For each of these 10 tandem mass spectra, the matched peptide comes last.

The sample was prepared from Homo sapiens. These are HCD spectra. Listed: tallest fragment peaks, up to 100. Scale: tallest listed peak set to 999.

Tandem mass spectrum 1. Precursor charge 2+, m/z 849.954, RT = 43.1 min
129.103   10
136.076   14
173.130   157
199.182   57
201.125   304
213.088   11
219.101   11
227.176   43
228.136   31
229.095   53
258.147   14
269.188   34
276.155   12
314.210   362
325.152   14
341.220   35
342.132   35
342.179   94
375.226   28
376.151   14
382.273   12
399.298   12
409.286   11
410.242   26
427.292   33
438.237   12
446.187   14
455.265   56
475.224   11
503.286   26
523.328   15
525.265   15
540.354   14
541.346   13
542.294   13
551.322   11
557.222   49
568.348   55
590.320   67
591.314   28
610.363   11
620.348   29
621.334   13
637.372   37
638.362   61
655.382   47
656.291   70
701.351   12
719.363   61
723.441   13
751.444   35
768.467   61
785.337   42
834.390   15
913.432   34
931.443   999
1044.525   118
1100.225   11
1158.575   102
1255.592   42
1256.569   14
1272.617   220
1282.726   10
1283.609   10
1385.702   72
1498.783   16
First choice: SILINNIPDESQVEK, very strong, 99%
PTMs: none
Calculated monoisotopic mass: 1697.8836 Da
Bonds covered: 12 of 14
Residues the ladder does not order: S1-I2, E14-K15
Peak annotations: 129.103 -> y1-H2O, 173.130 -> a2, 199.182 -> internal IL-CO, 201.125 -> b2, 213.088 -> internal PD, 227.176 -> internal IL, 228.136 -> internal IN, 229.095 -> internal NN, 258.147 -> y2-H2O, 276.155 -> y2, 314.210 -> b3, 341.220 -> internal LIN, 342.132 -> internal PDE, 342.179 -> internal INN, 375.226 -> y3, 399.298 -> a4, 409.286 -> b4-H2O, 427.292 -> b4, 455.265 -> internal LINN, 503.286 -> y4, 523.328 -> b5-H2O, 557.222 -> internal PDESQ, 590.320 -> y5, 637.372 -> b6-H2O, 655.382 -> b6, 656.291 -> internal PDESQV, 701.351 -> y6-H2O, 719.363 -> y6, 751.444 -> b7-NH3, 768.467 -> b7, 834.390 -> y7, 913.432 -> y8-H2O, 931.443 -> y8, 1044.525 -> y9, 1158.575 -> y10, 1255.592 -> y11-NH3, 1272.617 -> y11, 1385.702 -> y12, 1498.783 -> y13

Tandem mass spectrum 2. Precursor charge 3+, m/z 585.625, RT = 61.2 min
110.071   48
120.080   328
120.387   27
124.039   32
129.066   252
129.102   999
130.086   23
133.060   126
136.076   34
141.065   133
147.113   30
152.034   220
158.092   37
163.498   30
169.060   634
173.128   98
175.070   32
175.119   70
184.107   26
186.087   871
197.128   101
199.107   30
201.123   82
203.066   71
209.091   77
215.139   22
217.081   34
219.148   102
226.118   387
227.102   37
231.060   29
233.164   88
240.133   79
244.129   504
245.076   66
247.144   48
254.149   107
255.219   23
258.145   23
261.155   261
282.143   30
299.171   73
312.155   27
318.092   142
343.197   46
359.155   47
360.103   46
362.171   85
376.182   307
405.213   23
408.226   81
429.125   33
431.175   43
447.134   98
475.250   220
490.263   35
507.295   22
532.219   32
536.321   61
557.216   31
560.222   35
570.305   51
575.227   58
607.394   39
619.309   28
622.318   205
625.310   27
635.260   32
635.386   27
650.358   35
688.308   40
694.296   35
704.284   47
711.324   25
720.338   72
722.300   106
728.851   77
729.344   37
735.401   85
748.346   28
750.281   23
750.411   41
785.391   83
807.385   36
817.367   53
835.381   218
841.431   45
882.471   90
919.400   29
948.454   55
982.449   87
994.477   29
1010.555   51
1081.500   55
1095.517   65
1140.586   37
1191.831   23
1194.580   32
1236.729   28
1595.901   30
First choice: GQLSDDEKFLFVDKN, very strong, 99%
PTMs: none
Calculated monoisotopic mass: 1753.8523 Da
Bonds covered: 10 of 14
Protein match: Myosin-11 (MYH11, P35749)
Organism: Homo sapiens
Residues the ladder does not order: G1-Q2, S4-D6, E7-K8
Peak annotations: 120.080 -> F immonium, 133.060 -> y1, 158.092 -> a2, 169.060 -> b2-NH3, 173.128 -> internal LS-CO, 175.070 -> internal SD-CO, 186.087 -> b2, 201.123 -> internal LS, 203.066 -> internal SD, 217.081 -> internal DE-CO, 219.148 -> internal FV-CO, 231.060 -> internal DD, 240.133 -> internal EK-H2O, 244.129 -> y2-NH3, 245.076 -> internal DE, 247.144 -> internal FV, 258.145 -> internal EK, 261.155 -> y2, 282.143 -> b3-NH3, 299.171 -> b3, 318.092 -> internal SDD, 343.197 -> internal VDK, 359.155 -> y3-NH3, 360.103 -> internal DDE, 362.171 -> internal FVD, 376.182 -> y3, 405.213 -> internal EKF, 408.226 -> internal FLF, 431.175 -> internal LSDD, 447.134 -> internal SDDE, 475.250 -> y4, 490.263 -> internal FVDK, 507.295 -> internal FLFV, 536.321 -> internal KFLF, 570.305 -> y9(2+), 619.309 -> y10-NH3(2+), 622.318 -> y5, 720.338 -> y12-NH3(2+), 728.851 -> y12(2+), 735.401 -> y6, 785.391 -> y13(2+), 882.471 -> y7

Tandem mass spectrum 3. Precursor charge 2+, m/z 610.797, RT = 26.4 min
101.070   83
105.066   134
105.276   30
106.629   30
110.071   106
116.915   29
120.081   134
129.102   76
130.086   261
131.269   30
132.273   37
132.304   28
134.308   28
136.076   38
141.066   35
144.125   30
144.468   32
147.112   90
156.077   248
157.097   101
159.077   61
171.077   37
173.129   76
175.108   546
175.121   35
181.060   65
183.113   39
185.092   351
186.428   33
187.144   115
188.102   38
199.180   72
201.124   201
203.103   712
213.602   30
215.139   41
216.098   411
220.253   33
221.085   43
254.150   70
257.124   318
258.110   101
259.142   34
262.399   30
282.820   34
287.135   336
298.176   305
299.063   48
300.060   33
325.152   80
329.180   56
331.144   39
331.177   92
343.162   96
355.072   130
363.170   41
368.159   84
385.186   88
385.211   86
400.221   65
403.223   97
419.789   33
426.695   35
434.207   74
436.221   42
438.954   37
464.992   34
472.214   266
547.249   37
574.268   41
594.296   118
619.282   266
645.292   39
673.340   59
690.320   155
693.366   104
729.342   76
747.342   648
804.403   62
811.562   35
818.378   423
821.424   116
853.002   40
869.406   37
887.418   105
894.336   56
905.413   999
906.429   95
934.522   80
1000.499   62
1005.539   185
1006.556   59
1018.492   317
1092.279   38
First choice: TTISAGAFSQTH, very strong, 99%
PTMs: none
Calculated monoisotopic mass: 1219.5833 Da
Bonds covered: 10 of 11
Protein match: Thyroglobulin (TG, P01266)
Organism: Homo sapiens
Residues the ladder does not order: none
Peak annotations: 101.070 -> Q immonium, 110.071 -> H immonium, 120.081 -> F immonium, 141.066 -> internal SA-H2O, 156.077 -> y1, 159.077 -> internal SA, 173.129 -> internal IS-CO, 175.108 -> a2, 183.113 -> internal IS-H2O, 185.092 -> b2-H2O, 187.144 -> internal TI-CO, 188.102 -> internal SQ-CO, 201.124 -> internal IS, 203.103 -> b2, 215.139 -> internal TI, 216.098 -> internal SQ, 257.124 -> y2, 287.135 -> internal SAGA, 298.176 -> b3-H2O, 329.180 -> internal ISAG, 368.159 -> y3-NH3, 385.186 -> y3, 385.211 -> b4-H2O, 403.223 -> b4, 434.207 -> internal AFSQ, 472.214 -> y4, 619.282 -> y5, 690.320 -> y6, 747.342 -> y7, 818.378 -> y8, 905.413 -> y9, 1018.492 -> y10

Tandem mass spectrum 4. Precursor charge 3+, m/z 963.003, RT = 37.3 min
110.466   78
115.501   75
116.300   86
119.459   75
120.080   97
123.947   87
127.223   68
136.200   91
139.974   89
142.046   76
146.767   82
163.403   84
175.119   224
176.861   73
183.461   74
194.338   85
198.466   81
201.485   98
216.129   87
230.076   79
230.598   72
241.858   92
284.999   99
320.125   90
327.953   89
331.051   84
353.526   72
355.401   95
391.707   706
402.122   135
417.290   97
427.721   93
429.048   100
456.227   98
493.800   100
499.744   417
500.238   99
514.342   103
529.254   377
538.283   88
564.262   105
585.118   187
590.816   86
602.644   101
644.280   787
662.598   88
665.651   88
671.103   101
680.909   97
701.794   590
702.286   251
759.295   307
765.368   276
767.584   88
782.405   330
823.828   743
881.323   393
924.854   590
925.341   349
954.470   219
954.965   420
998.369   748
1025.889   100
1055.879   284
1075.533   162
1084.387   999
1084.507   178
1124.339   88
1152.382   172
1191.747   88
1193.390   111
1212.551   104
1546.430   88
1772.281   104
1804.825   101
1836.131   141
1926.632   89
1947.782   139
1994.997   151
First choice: [+43.0058]-N[+0.9840]GDNDC[+57.0215]GDFSDEDDC[+57.0215]ESEPRPPC[+57.0215]R, strong, 85%
PTMs: carbamylation on the N-terminus, deamidation on N1, carbamidomethylation on C6, carbamidomethylation on C15 and carbamidomethylation on C23
Calculated monoisotopic mass: 2886.0035 Da
Bonds covered: 10 of 23
Protein match: Complement component C9 (C9, P02748)
Organism: Homo sapiens
Residues the ladder does not order: N1-F9, S10-D11, E12-D13, P19-R20, P21-C23
Peak annotations: 120.080 -> F immonium, 175.119 -> y1, 320.125 -> internal GDF, 391.707 -> y6(2+), 402.122 -> internal GDND, 456.227 -> y7(2+), 499.744 -> y8(2+), 529.254 -> y4, 564.262 -> y9(2+), 644.280 -> y10(2+), 701.794 -> y11(2+), 782.405 -> y6, 823.828 -> y13(2+), 924.854 -> y15(2+)

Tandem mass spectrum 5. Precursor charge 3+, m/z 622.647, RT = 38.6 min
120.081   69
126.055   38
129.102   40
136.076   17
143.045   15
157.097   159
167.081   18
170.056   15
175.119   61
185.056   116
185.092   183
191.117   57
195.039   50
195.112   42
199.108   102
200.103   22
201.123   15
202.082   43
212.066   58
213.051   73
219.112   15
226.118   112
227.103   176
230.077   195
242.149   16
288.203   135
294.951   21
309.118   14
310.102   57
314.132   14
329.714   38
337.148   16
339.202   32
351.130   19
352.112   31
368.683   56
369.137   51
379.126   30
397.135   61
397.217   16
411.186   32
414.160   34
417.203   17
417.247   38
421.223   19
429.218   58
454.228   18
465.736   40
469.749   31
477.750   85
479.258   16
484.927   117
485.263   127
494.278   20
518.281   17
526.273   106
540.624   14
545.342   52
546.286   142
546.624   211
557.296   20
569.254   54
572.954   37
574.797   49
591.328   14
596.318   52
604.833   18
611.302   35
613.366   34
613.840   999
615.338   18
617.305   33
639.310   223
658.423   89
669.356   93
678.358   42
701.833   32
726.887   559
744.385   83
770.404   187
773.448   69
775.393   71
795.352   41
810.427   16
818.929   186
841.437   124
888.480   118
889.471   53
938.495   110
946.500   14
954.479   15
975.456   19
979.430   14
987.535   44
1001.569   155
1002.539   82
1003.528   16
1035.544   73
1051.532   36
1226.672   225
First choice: DNPSPEPQLDDIKREL, very strong, 99%
PTMs: none
Calculated monoisotopic mass: 1864.9167 Da
Bonds covered: 11 of 15
Protein match: ELL-associated factor 1 (EAF1, Q96JC9)
Organism: Homo sapiens
Residues the ladder does not order: D1-N2, P7-Q8, R14-L16
Peak annotations: 157.097 -> internal PS-CO, 167.081 -> internal PS-H2O, 185.092 -> internal PS, 199.108 -> internal PE-CO, 202.082 -> a2, 212.066 -> b2-H2O, 213.051 -> b2-NH3, 226.118 -> internal PQ, 227.103 -> internal PE, 230.077 -> b2, 242.149 -> internal QL, 309.118 -> b3-H2O, 310.102 -> b3-NH3, 314.132 -> internal SPE, 329.714 -> y5(2+), 339.202 -> internal PQL, 397.135 -> b4-NH3, 411.186 -> internal PSPE, 414.160 -> b4, 417.247 -> y3, 454.228 -> internal PQLD, 545.342 -> y4, 546.286 -> y14(3+), 546.624 -> y14(3+) iso1, 569.254 -> internal PQLDD, 604.833 -> y10-H2O(2+), 613.840 -> y10(2+), 658.423 -> y5, 669.356 -> y11-H2O(2+), 678.358 -> y11(2+), 726.887 -> y12(2+), 770.404 -> y13(2+), 773.448 -> y6, 810.427 -> y14-NH3(2+), 818.929 -> y14(2+), 888.480 -> y7, 1001.569 -> y8, 1226.672 -> y10

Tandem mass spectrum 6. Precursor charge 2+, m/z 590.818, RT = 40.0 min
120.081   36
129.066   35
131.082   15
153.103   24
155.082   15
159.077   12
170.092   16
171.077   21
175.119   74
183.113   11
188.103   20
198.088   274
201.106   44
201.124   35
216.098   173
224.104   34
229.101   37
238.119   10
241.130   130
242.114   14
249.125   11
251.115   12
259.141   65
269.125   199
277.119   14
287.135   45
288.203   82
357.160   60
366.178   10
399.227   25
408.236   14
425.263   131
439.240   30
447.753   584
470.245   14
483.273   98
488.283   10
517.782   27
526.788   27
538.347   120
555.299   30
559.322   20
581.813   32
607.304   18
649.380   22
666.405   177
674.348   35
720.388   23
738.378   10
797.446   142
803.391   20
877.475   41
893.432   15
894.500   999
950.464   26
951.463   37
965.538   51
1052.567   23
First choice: AGSAPMQLHLR, very strong, 99%
PTMs: none
Calculated monoisotopic mass: 1179.6183 Da
Bonds covered: 10 of 10
Protein match: Apolipoprotein M (APOM, O95445)
Organism: Homo sapiens
Residues the ladder does not order: none
Peak annotations: 129.066 -> b2, 131.082 -> internal SA-CO, 159.077 -> internal SA, 175.119 -> y1, 188.103 -> a3, 198.088 -> b3-H2O, 201.106 -> internal PM-CO, 216.098 -> b3, 229.101 -> internal PM, 259.141 -> a4, 269.125 -> b4-H2O, 287.135 -> b4, 288.203 -> y2, 357.160 -> internal PMQ, 366.178 -> b5-H2O, 399.227 -> y6(2+), 408.236 -> y3-NH3, 425.263 -> y3, 439.240 -> y7-NH3(2+), 447.753 -> y7(2+), 470.245 -> internal PMQL, 483.273 -> y8(2+), 517.782 -> y9-H2O(2+), 526.788 -> y9(2+), 538.347 -> y4, 555.299 -> y10(2+), 581.813 -> precursor-H2O(2+), 607.304 -> internal PMQLH, 649.380 -> y5-NH3, 666.405 -> y5, 720.388 -> internal PMQLHL, 797.446 -> y6, 877.475 -> y7-NH3, 893.432 -> b9, 894.500 -> y7, 965.538 -> y8, 1052.567 -> y9

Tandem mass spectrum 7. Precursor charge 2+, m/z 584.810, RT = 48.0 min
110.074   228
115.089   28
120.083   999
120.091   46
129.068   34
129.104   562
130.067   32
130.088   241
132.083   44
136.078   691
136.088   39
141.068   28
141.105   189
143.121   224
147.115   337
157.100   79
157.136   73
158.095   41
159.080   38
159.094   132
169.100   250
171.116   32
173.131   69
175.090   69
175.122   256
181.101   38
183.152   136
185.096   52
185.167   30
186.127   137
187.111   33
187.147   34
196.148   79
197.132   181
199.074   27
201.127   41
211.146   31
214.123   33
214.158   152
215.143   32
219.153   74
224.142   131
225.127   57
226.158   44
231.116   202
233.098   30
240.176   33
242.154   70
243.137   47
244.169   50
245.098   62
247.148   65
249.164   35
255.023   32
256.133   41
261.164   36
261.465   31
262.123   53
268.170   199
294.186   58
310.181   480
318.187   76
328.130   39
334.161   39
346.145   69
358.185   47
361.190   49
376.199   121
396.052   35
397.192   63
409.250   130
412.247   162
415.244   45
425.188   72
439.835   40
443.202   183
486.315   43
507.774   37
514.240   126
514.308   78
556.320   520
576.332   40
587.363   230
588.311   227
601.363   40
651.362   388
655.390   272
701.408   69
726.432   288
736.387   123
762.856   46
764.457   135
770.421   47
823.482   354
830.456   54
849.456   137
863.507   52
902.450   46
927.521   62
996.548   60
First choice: [-17.0265]-QFSPAVFVYK, very strong, 99%
PTMs: cyclisation to pyroglutamate on the N-terminus
Calculated monoisotopic mass: 1167.5964 Da
Bonds covered: 7 of 9
Residues the ladder does not order: Q1-S3
Peak annotations: 120.083 -> F immonium, 129.104 -> y1-H2O, 130.088 -> y1-NH3, 136.078 -> Y immonium, 147.115 -> y1, 231.116 -> a2, 256.133 -> internal SPA, 268.170 -> internal PAV, 310.181 -> y2, 318.187 -> internal AVF, 328.130 -> b3-H2O, 346.145 -> b3, 409.250 -> y3, 412.247 -> y7(2+), 425.188 -> b4-H2O, 443.202 -> b4, 514.240 -> b5, 514.308 -> internal PAVFV, 556.320 -> y4, 655.390 -> y5, 726.432 -> y6, 823.482 -> y7

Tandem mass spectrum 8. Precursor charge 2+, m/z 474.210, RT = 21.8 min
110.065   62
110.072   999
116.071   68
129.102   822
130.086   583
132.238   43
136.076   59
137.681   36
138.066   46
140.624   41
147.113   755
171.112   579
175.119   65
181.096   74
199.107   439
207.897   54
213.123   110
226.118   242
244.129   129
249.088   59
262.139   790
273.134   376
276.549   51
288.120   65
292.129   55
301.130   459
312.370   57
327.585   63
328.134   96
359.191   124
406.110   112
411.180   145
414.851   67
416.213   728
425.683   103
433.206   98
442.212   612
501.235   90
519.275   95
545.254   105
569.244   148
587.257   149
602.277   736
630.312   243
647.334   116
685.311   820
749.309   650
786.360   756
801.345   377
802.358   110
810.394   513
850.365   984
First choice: PTM[+15.9949]GEGPDK, very strong, 99%
PTMs: oxidation on M3
Calculated monoisotopic mass: 946.4066 Da
Bonds covered: 8 of 8
Protein match: Syntaxin-binding protein 1 (STXBP1, P61764)
Organism: Homo sapiens
Residues the ladder does not order: none
Peak annotations: 129.102 -> y1-H2O, 130.086 -> y1-NH3, 147.113 -> y1, 171.112 -> a2, 181.096 -> b2-H2O, 199.107 -> b2, 244.129 -> y2-H2O, 249.088 -> internal TM[+15.9949], 262.139 -> y2, 273.134 -> y5(2+), 328.134 -> b3-H2O, 359.191 -> y3, 416.213 -> y4, 425.683 -> y8(2+), 442.212 -> precursor-CH4SO(2+), 545.254 -> y5, 602.277 -> y6, 685.311 -> y7-CH4SO, 749.309 -> y7, 786.360 -> y8-CH4SO, 850.365 -> y8
Probable co-eluting peptide: HYQGTVDK (2+), giving 301.130 -> b2, 519.275 -> y5, 587.257 -> b5, 647.334 -> y6, 801.345 -> b7, 810.394 -> y7

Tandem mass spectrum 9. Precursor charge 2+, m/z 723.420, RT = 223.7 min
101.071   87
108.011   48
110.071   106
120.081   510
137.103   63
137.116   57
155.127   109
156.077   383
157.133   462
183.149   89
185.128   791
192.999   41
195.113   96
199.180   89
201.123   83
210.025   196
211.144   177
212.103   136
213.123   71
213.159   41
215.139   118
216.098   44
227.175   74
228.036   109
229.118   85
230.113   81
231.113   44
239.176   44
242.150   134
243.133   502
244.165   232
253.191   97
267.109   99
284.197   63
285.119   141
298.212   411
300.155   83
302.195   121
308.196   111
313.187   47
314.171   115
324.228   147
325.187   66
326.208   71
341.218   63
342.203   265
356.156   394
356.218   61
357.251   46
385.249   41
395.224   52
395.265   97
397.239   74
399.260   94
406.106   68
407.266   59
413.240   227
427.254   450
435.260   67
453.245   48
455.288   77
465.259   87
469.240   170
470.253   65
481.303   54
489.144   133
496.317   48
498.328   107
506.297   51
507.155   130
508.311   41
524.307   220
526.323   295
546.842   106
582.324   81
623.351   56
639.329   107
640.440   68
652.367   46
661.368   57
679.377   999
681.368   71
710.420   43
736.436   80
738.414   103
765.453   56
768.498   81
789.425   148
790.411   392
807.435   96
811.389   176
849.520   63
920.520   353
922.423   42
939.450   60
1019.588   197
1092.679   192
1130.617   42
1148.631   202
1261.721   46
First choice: ALIEVLQPLIAEH, very strong, 99%
PTMs: none
Calculated monoisotopic mass: 1444.8290 Da
Bonds covered: 11 of 12
Protein match: Tryptophan--tRNA ligase, cytoplasmic (WARS1, P23381)
Organism: Homo sapiens
Residues the ladder does not order: A1-L2
Peak annotations: 101.071 -> Q immonium, 110.071 -> H immonium, 156.077 -> y1, 157.133 -> a2, 183.149 -> internal PL-CO, 185.128 -> b2, 199.180 -> internal LI-CO, 201.123 -> internal EV-CO, 211.144 -> internal PL, 213.159 -> internal VL, 215.139 -> internal IE-CO, 227.175 -> internal LI, 229.118 -> internal EV, 242.150 -> internal LQ, 243.133 -> internal IE, 267.109 -> y2-H2O, 285.119 -> y2, 298.212 -> b3, 314.171 -> internal IAE, 324.228 -> internal PLI, 341.218 -> internal VLQ, 342.203 -> internal IEV, 356.156 -> y3, 356.218 -> internal LIE, 395.265 -> internal PLIA, 399.260 -> a4, 427.254 -> b4, 455.288 -> internal LIEV, 469.240 -> y4, 498.328 -> a5, 508.311 -> b5-H2O, 524.307 -> internal PLIAE, 526.323 -> b5, 582.324 -> y5, 661.368 -> y6-H2O, 679.377 -> y6, 789.425 -> y7-H2O, 790.411 -> y7-NH3, 807.435 -> y7, 920.520 -> y8, 1019.588 -> y9, 1130.617 -> y10-H2O, 1148.631 -> y10, 1261.721 -> y11

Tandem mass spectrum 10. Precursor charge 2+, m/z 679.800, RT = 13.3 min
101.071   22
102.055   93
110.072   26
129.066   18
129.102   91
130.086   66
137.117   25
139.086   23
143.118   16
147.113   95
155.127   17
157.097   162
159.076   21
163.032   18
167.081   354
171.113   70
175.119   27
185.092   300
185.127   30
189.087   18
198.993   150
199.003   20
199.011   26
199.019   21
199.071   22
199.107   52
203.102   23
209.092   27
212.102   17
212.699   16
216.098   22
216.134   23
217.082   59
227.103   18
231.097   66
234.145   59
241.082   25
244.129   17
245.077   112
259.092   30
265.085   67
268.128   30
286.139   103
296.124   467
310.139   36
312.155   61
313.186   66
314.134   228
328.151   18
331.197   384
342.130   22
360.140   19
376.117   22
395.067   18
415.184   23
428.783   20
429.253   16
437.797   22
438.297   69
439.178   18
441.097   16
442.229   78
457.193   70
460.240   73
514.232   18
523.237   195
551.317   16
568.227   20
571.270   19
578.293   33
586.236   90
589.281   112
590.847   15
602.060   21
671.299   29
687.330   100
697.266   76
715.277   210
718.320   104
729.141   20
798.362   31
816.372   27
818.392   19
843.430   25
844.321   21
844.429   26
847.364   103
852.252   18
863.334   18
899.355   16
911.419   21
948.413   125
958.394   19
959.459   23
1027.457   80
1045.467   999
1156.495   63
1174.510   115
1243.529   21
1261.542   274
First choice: PSEPTEEEEPSK, very strong, 99%
PTMs: none
Calculated monoisotopic mass: 1357.5885 Da
Bonds covered: 11 of 11
Protein match: Splicing factor, suppressor of white-apricot homolog (SFSWAP, Q12872)
Organism: Homo sapiens
Residues the ladder does not order: none
Peak annotations: 102.055 -> E immonium, 129.102 -> y1-H2O, 130.086 -> y1-NH3, 147.113 -> y1, 157.097 -> a2, 167.081 -> b2-H2O, 171.113 -> internal PT-CO, 185.092 -> b2, 189.087 -> internal SE-CO, 199.071 -> internal SE-H2O, 199.107 -> internal PT, 203.102 -> internal TE-CO, 209.092 -> internal EP-H2O, 216.134 -> y2-H2O, 217.082 -> internal SE, 227.103 -> internal EP, 231.097 -> internal TE, 234.145 -> y2, 241.082 -> internal EE-H2O, 259.092 -> internal EE, 286.139 -> a3, 296.124 -> b3-H2O, 310.139 -> internal EPT-H2O, 313.186 -> y3-H2O, 314.134 -> b3, 328.151 -> internal EPT, 331.197 -> y3, 342.130 -> internal TEE-H2O, 360.140 -> internal TEE, 415.184 -> y7-H2O(2+), 442.229 -> y4-H2O, 457.193 -> internal EPTE, 460.240 -> y4, 514.232 -> y9-H2O(2+), 523.237 -> y9(2+), 571.270 -> y5-H2O, 586.236 -> internal PTEEE, 589.281 -> y5, 715.277 -> internal PTEEEE, 718.320 -> y6, 847.364 -> y7, 899.355 -> b8, 948.413 -> y8, 1027.457 -> y9-H2O, 1045.467 -> y9, 1156.495 -> y10-H2O, 1174.510 -> y10, 1243.529 -> y11-H2O, 1261.542 -> y11